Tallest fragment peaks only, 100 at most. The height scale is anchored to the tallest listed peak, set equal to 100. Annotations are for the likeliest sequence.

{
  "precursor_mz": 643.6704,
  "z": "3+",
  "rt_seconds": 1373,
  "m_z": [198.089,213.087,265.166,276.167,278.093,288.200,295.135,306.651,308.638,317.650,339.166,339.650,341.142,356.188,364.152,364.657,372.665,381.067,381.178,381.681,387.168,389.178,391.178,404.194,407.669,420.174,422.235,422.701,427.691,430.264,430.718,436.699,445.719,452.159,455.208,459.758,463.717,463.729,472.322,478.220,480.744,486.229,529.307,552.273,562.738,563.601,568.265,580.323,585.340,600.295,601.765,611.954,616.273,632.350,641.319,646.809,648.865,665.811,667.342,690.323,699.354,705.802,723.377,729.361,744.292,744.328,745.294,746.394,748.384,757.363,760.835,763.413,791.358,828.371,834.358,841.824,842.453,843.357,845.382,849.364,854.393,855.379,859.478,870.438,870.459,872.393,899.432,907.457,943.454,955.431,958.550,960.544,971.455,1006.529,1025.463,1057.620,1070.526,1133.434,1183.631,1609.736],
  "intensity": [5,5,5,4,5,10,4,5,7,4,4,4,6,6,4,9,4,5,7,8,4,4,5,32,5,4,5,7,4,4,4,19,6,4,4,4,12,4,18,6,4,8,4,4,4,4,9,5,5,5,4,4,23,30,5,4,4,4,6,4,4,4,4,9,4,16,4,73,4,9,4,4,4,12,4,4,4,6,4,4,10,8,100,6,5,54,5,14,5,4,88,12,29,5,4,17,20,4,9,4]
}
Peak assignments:
y2 +IR 288.200
y4 +AI 472.322
y5 +C[+57.0215] 632.350
y6 +N 746.394
y7 +I 859.478
y8 +V 958.550
y9 +V 1057.620
y9(2+) 529.307
y13(2+) 763.413
b3 +KM[+15.9949]Q 404.194
b5 +PD 616.273
b5(2+) 308.638
b6 +Q 744.328
b6(2+) 372.665
b7 +Q 872.393
b7(2+) 436.699
b8 +V 971.455
b8(2+) 486.229
b9 +V 1070.526
b10 +I 1183.631
b12(2+) +NC[+57.0215] 729.361
y7-NH3 842.453
y11-NH3(2+) 648.865
b3-NH3 387.168
b5-CH4SO 552.273
b6-NH3(2+) 364.152
b7-H2O 854.393
b7-NH3 855.379
b7-H2O(2+) 427.691
b8-CH4SO 907.457
b9-CH4SO 1006.529
int(PD) 213.087
int(QPD) 341.142
int(QQV) 356.188
int(PDQQVV) 667.342
Sequence: KM[+15.9949]QPDQQVVINC[+57.0215]AIIR (0.99)
Modified residues: oxidation on M2 and carbamidomethylation on C12
Formula: C81H141N25O25S2
Theoretical neutral mass: 1927.9972 Da
Share of listed intensity explained: 67%
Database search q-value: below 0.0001
Source protein: Vasodilator-stimulated phosphoprotein (Vasp, P70460)
Precursor neutral mass: 1927.989 Da
Residues whose order the peaks leave open: K1-Q3, P4-D5, A13-I14, I15-R16

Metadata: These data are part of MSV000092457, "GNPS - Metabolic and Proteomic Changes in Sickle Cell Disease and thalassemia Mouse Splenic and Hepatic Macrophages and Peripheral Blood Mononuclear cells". The analysed material came from Mus musculus. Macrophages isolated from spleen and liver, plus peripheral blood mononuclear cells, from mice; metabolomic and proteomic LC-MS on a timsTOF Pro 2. Recorded for this sample: material: spleen macrophages; health: beta-thalassemia; genotype: Hbbth3/+ (heterozygous beta1/beta2 globin deletion). The protease here was trypsin. Analysis was carried out on timsTOF Pro 2.